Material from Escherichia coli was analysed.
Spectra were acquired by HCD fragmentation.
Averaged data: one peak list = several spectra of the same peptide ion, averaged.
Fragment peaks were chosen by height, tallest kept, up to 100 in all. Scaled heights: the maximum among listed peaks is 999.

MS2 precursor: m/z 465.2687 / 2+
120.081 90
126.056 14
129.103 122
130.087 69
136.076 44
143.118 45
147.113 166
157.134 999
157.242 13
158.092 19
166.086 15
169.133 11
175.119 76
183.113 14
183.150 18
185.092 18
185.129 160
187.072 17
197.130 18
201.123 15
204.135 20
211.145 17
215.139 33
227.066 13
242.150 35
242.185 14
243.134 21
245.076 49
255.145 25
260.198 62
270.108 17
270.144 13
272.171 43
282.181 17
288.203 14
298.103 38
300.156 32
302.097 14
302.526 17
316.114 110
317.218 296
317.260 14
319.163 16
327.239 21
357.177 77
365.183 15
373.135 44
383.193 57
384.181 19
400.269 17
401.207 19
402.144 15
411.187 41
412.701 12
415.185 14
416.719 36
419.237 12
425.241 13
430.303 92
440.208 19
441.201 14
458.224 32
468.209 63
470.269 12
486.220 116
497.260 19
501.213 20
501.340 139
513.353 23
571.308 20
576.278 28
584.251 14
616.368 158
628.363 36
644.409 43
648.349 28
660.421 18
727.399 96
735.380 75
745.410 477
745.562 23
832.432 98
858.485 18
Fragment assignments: 147.113 = y1 +K, 260.198 = y2 +I, 317.218 = y3 +G, 430.303 = y4 +I, 501.340 = y5 +A, 616.368 = y6 +D, 745.410 = y7 +E, 185.129 = b2 +AI, 129.103 = y1-H2O, 130.087 = y1-NH3, 242.185 = y2-H2O, 727.399 = y7-H2O, 411.187 = b4-H2O, 157.134 = a2, 187.072 = int DA, 215.139 = int IE-CO, 227.066 = int ED-H2O, 242.150 = int AIG, 243.134 = int IE, 245.076 = int ED, 298.103 = int EDA-H2O, 300.156 = int DAI, 316.114 = int EDA, 357.177 = int DAIG
ID: AIEDAIGIK
Confidence: almost certain
Mods: none
Molecular formula: C41H72N10O14
Monoisotopic mass: 928.5229 Da
Cleavages seen: 7 of 8
Source protein: Hydrogenase-1 large chain (hyaB, P0ACD8)
Residues: 90-98
Organism: Escherichia coli
Residues the ladder does not order: A1-I2